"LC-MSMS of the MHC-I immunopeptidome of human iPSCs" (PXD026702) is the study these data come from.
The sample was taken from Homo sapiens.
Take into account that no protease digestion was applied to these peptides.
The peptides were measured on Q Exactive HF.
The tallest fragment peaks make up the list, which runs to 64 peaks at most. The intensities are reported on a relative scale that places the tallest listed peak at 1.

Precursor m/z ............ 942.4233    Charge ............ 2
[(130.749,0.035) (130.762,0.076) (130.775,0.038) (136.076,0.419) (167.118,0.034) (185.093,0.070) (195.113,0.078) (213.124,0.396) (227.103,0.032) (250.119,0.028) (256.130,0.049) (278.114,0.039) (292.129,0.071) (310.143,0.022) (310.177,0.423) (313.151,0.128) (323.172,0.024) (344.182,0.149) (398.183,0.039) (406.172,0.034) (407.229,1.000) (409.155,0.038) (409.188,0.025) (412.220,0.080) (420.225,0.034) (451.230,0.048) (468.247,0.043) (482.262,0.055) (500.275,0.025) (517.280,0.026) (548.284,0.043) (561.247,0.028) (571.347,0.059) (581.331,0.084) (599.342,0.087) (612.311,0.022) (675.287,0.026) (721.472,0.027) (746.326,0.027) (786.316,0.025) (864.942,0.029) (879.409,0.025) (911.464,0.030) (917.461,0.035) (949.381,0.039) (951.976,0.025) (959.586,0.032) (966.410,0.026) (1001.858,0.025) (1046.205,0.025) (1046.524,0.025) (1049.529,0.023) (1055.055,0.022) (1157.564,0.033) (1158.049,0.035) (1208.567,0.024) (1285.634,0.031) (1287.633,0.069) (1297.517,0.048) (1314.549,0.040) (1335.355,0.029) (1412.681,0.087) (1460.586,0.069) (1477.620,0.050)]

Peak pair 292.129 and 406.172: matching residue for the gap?
The difference is 114.043, which corresponds to asparagine (N), residue mass 114.043.

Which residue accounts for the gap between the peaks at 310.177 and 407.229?
Here the gap is 97.052, a match for proline (P) with its residue mass of 97.053.

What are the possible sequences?
1. YQNPWNYGQYYPPPP (very strong, 99%)

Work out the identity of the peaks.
[(136.076, "imm. Y"), (195.113, "y2-H2O+"), (213.124, "y2+"), (250.119, "int(NY-CO)"), (278.114, "int(NY)"), (292.129, "b2+"), (310.177, "y3+"), (398.183, "int(NPW)"), (406.172, "b3+"), (407.229, "y4+"), (561.247, "int(PWNY)"), (746.326, "int(PWNYGQ)"), (786.316, "b6-NH3+"), (949.381, "b7-NH3+"), (966.410, "b7+"), (1297.517, "b10-NH3+"), (1314.549, "b10+"), (1460.586, "b11-NH3+"), (1477.620, "b11+")]